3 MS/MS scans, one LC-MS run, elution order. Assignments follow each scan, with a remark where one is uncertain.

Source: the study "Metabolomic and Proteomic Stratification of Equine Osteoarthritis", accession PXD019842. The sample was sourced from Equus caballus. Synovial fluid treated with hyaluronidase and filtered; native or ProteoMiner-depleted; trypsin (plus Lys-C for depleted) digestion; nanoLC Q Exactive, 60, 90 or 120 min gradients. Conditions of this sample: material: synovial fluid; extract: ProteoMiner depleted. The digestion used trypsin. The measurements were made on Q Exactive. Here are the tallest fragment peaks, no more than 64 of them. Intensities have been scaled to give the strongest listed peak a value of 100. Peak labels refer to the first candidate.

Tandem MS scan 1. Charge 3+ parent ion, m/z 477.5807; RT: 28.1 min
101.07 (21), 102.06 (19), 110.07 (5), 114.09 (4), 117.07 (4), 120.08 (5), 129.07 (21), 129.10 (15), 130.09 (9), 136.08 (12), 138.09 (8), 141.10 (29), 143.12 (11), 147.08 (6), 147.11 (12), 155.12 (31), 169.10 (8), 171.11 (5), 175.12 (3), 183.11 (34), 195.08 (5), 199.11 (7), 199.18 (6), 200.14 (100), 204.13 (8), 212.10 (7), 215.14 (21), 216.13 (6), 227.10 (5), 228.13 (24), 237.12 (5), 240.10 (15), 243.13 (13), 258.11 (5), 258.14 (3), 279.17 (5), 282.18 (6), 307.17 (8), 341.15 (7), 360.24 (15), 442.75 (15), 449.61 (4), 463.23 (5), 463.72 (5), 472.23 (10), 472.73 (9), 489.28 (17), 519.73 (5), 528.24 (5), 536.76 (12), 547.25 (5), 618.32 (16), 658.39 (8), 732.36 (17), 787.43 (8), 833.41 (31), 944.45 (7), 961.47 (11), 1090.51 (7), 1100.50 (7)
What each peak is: 101.07 is immonium Q, 102.06 is immonium E, 129.10 is y1-H2O, 130.09 is y1-NH3, 147.11 is y1, 200.14 is a2, 228.13 is b2, 472.23 is y7-H2O²⁺, 472.73 is y7-NH3²⁺, 489.28 is y3, 536.76 is y8-H2O²⁺, 618.32 is y4, 732.36 is y5, 833.41 is y6, 944.45 is y7-NH3, 961.47 is y7, 1090.51 is y8
Candidate sequences:
- NLIEQTNEE[+57.0215]RK [0.60]

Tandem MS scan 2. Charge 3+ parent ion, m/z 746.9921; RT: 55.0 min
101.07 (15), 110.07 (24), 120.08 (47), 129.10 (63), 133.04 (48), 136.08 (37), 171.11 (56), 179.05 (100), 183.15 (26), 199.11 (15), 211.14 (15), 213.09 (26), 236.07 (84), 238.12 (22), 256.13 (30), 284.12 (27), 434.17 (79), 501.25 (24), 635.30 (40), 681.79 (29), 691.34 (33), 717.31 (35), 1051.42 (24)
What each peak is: 110.07 is immonium H, 133.04 is immonium C(cam), 171.11 is internal LG, 179.05 is y1, 199.11 is internal PT, 213.09 is internal PD, 236.07 is y2, 256.13 is a3, 284.12 is b3, 434.17 is y4, 717.31 is b15²⁺, 1051.42 is b11
Candidate sequences:
- APDAGGC[+57.0215]VHADPDLGVLC[+57.0215]PTGC[+57.0215] [0.90]
Mass error: +1.8 ppm; Cleavages seen: 6 of 21

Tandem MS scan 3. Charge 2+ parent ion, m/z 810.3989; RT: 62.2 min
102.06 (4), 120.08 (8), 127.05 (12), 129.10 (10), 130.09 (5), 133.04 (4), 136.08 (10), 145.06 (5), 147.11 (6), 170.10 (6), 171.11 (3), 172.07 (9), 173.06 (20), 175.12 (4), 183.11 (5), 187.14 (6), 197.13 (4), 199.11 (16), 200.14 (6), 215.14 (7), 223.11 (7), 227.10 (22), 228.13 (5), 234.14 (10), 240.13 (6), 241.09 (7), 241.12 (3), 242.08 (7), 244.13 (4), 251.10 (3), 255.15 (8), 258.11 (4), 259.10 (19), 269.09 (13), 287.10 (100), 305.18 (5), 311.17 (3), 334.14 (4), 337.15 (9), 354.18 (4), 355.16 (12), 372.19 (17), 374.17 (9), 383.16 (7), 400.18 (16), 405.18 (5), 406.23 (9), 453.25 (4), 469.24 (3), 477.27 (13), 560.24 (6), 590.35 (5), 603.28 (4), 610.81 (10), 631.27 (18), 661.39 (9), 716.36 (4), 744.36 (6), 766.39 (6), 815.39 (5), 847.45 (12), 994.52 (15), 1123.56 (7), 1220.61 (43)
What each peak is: 102.06 is immonium E, 120.08 is immonium F, 129.10 is y1-H2O, 130.09 is y1-NH3, 145.06 is a2, 147.11 is y1, 172.07 is internal GN, 173.06 is b2, 199.11 is internal PE-CO, 200.14 is internal NL-CO, 227.10 is internal PE, 228.13 is internal NL, 234.14 is y2, 244.13 is internal ATA, 258.11 is internal GEA, 259.10 is a3, 269.09 is b3-H2O, 287.10 is b3, 305.18 is y3, 334.14 is internal EFG, 372.19 is a4, 374.17 is internal PEF, 383.16 is b4-NH3, 400.18 is b4, 405.18 is internal FGEA, 406.23 is y4, 477.27 is y5, 560.24 is internal PEFGE, 590.35 is y6, 610.81 is y12²⁺, 631.27 is internal PEFGEA, 661.39 is y7, 847.45 is y9, 994.52 is y10, 1123.56 is y11, 1220.61 is y12
Candidate sequences:
- N[+0.9840]GNLPEFGEAIATASK [0.85]
- NGN[+0.9840]LPEFGEAIATASK [0.15]
These differ only in where the modification sits.
Mass error: -0.4 ppm; Cleavages seen: 13 of 15